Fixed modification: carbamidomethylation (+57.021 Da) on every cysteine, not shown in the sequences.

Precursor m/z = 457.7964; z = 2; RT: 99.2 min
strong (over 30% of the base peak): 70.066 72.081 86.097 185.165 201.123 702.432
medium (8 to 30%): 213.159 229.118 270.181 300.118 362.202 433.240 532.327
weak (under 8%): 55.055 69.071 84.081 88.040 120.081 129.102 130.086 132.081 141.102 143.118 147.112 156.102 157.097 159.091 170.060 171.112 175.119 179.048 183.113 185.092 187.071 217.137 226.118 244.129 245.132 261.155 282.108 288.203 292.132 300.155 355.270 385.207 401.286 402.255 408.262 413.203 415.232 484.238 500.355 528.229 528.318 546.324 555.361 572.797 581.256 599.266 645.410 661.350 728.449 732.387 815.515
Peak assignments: 175.119 y1 +R, 288.203 y2 +L, 401.286 y3 +L, 532.327 y4 +M, 645.410 y5 +L, 702.432 y6 +G, 815.515 y7 +I, 408.262 y7 2+, 213.159 b2 +VI, 270.181 b3 +G, 185.165 a2, 143.118 int(IG-CO), 171.112 int(IG), 217.137 int(LM-CO), 245.132 int(LM), 72.081 imm. V, 86.097 imm. L/I
Assignment: VIGLMLLR
Confidence: 99%
Modifications: none | Molecular formula: C42H79N11O9S | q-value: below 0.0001 | Protein: Membrane protein (CNAG_00309, J9VEK1) | Protein's organism: Cryptococcus neoformans | Order not shown by the fragments: none
Likely interfering peptide: DIPSDLADLATNK [z=3] - 147.112 y1, 229.118 b2, 261.155 y2, 362.202 y3, 413.203 b4, 433.240 y4, 528.229 b5, 546.324 y5, 661.350 y6, 732.387 y7

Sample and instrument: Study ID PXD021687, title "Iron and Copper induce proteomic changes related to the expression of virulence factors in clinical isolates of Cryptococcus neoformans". This one is from Cryptococcus neoformans VNI. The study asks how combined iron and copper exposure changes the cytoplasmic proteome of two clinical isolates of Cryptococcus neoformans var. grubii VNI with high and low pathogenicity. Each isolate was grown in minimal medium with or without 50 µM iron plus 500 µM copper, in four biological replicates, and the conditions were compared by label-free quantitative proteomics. Conditions of this sample: strain: clinical isolate 2807 (VNI); material: cytoplasmic protein extract of yeast cells; medium: minimal medium. The proteins had been digested by trypsin. Recorded on Q Exactive HF.